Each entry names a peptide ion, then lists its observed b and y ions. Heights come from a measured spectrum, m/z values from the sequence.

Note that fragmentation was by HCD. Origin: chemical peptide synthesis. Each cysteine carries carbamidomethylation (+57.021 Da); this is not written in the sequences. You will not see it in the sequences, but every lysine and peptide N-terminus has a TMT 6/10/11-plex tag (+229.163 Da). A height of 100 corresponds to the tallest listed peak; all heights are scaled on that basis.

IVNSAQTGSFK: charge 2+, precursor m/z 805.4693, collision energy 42
343.254 [100.0] [b1]
376.276 [62.0] [y1]
442.323 [41.0] [b2]
523.344 [30.0] [y2]
556.366 [32.0] [b3]
610.376 [14.0] [y3]
643.398 [33.0] [b4]
667.398 [24.0] [y4]
714.435 [20.0] [b5]
768.445 [27.0] [y5]
842.493 [17.0] [b6]
896.504 [10.0] [y6]
943.541 [8.0] [b7]
967.541 [6.0] [y7]
1267.684 [6.0] [y10]

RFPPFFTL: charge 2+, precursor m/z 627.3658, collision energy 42
132.102 [19.0] [y1]
233.150 [50.0] [y2]
364.226 [100.0] [b4²⁺]
386.271 [65.0] [b1]
437.760 [67.0] [b5²⁺]
511.295 [29.0] [b6²⁺]
533.340 [14.0] [b2]
561.819 [8.0] [b7²⁺]
624.339 [5.0] [y5]
630.393 [3.0] [b3]
721.392 [25.0] [y6]
727.445 [10.0] [b4]
874.514 [36.0] [b5]
1021.582 [4.0] [b6]

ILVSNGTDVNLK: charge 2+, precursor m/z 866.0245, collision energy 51
343.254 [100.0] [b1]
376.276 [19.0] [y1]
456.338 [54.0] [b2]
489.360 [7.0] [y2]
555.407 [13.0] [b3]
603.403 [4.0] [y3]
642.439 [4.0] [b4]
702.471 [2.0] [y4]
756.482 [2.0] [b5]
1029.578 [2.0] [b8]

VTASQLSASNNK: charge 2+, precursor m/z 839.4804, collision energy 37
329.239 [99.0] [b1]
376.276 [100.0] [y1]
430.286 [55.0] [b2]
490.319 [31.0] [y2]
501.323 [43.0] [b3]
588.355 [43.0] [b4]
604.362 [28.0] [y3]
691.394 [49.0] [y4]
716.414 [63.0] [b5]
762.431 [32.0] [y5]
829.498 [48.0] [b6]
849.463 [77.0] [y6]
916.530 [32.0] [b7]
962.547 [33.0] [y7]
987.567 [17.0] [b8]
1074.599 [17.0] [b9]
1090.605 [18.0] [y8]
1177.637 [36.0] [y9]
1188.642 [12.0] [b10]
1248.675 [19.0] [y10]
1302.685 [7.0] [b11]
1349.722 [44.0] [y11]

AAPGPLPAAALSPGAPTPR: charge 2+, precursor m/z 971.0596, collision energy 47
175.119 [7.0] [y1]
272.172 [12.0] [y2]
301.207 [100.0] [b1]
372.244 [43.0] [b2]
469.297 [3.0] [b3]
470.272 [6.0] [y4]
526.319 [13.0] [b4]
541.309 [3.0] [y5]
598.331 [1.0] [y6]
623.371 [1.0] [b5]
695.383 [8.0] [y7]
736.456 [8.0] [b6]
782.416 [3.0] [y8]
895.500 [2.0] [y9]
966.537 [2.0] [y10]
975.582 [1.0] [b9]
1037.574 [2.0] [y11]
1108.611 [1.0] [y12]
1205.664 [6.0] [y13]